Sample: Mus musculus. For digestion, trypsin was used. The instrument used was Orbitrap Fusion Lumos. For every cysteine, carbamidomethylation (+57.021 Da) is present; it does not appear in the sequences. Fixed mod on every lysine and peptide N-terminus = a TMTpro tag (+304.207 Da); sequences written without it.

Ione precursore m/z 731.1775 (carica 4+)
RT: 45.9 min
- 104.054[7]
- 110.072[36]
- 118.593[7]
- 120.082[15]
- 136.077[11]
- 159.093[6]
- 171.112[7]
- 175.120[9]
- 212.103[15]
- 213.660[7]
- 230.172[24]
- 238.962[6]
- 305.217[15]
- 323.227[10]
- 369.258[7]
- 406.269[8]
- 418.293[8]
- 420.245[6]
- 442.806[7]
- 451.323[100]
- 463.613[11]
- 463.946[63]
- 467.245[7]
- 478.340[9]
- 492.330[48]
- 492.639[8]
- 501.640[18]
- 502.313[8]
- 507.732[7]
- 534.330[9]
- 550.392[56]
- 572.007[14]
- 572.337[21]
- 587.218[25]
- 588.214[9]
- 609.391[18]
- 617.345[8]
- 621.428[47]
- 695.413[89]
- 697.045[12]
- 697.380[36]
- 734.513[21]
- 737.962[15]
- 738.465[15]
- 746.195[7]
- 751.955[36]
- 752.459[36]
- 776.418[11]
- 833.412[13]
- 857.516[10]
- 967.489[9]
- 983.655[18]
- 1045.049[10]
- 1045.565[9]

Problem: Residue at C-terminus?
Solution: Residue: lysine (K).

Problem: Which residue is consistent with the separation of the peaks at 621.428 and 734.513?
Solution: Observed 113.085, residue mass 113.084, matched to leucine or isoleucine (L/I).

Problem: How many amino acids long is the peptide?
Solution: It contains 18 residues.

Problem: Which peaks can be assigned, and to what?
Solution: 451.323 [y1 +K], 550.392 [y2 +V], 621.428 [y3 +A], 734.513 [y4 +L], 983.655 [b3 +KFV], 492.330 [b3++], 609.391 [b5++ +PH], 695.413 [b7++ +GD], 463.946 [b7+++], 751.955 [b8++ +I], 501.640 [b8+++], 572.007 [b10+++ +PN], 1045.049 [b13++ +MED], 697.045 [b13+++], 171.112 [int. AV], 212.103 [int. PN], 587.218 [int. PNMED], 104.054 [immonium M], 110.072 [immonium H], 120.082 [immonium F], 305.217 [whole tag], 572.337 [b10+++ 13C], 752.459 [b8++ 13C]

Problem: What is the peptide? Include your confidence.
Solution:
* KFVPHGDIPNMEDVLAVK	very strong

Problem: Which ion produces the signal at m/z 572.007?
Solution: The signal at m/z 572.007 corresponds to b10+++, namely the first 10 residues (KFVPHGDIPN), charge 3+.

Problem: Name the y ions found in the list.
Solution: y1, y2, y3 and y4.

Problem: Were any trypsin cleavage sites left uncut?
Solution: 1 missed, following K1.

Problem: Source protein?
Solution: Leucine-rich repeat LGI family member 2 (Lgi2, Q8K4Z0), residues 412 to 429.